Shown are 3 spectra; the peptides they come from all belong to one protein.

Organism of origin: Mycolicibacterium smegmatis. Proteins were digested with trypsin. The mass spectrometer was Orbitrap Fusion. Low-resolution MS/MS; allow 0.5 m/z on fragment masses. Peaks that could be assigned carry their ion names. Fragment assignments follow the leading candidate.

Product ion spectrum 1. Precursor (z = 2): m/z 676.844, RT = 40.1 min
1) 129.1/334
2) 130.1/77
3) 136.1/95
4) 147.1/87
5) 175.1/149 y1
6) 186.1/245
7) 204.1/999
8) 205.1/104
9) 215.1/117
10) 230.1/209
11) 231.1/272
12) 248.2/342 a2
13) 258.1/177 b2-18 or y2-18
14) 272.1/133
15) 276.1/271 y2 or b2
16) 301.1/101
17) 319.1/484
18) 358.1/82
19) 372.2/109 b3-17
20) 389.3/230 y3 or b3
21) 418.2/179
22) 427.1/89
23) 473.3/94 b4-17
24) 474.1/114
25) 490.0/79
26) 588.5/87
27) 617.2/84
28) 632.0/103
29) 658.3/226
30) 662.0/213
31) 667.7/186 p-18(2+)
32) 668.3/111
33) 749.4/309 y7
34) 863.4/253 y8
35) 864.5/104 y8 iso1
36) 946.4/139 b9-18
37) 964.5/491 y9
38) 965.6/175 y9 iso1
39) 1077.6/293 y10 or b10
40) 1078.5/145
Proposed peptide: QFITNSGTDITR (99%)

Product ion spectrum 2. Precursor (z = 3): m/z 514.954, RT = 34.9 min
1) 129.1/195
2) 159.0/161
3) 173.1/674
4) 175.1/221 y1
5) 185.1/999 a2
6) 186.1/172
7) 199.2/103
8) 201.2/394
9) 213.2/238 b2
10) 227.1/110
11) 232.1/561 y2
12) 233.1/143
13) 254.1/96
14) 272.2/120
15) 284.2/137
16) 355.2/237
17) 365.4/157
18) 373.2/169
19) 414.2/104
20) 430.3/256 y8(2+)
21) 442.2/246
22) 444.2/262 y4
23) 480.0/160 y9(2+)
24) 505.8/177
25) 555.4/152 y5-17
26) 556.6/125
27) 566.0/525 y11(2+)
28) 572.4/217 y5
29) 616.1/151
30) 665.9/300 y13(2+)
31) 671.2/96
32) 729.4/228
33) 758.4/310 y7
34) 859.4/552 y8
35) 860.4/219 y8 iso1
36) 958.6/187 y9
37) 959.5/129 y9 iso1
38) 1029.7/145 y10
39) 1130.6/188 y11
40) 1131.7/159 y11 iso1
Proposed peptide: LVTVTAVTGEKPDGR (99%)

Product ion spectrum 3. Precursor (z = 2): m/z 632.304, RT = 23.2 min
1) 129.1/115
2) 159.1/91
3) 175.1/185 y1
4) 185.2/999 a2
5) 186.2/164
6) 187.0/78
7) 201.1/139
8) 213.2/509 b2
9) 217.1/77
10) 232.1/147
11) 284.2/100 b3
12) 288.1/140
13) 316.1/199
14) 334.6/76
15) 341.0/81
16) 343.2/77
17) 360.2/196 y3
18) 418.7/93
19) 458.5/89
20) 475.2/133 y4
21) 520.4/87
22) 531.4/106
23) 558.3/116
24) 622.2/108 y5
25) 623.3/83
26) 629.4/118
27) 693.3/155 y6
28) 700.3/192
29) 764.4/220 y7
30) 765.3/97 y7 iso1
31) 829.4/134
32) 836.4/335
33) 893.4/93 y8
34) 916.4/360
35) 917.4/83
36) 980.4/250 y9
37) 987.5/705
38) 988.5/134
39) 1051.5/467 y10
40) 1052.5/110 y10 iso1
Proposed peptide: LVASEAAM(+15.99)DNAR (99%)

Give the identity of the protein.
Acyl-CoA dehydrogenase FadE19 (MSMEI_4598, I7GDZ5).

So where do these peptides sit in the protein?
QFITNSGTDITR (160-171), LVTVTAVTGEKPDGR (172-186), LVASEAAMDNAR (329-340).

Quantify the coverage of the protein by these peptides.
39 of 387 residues, which is 10%.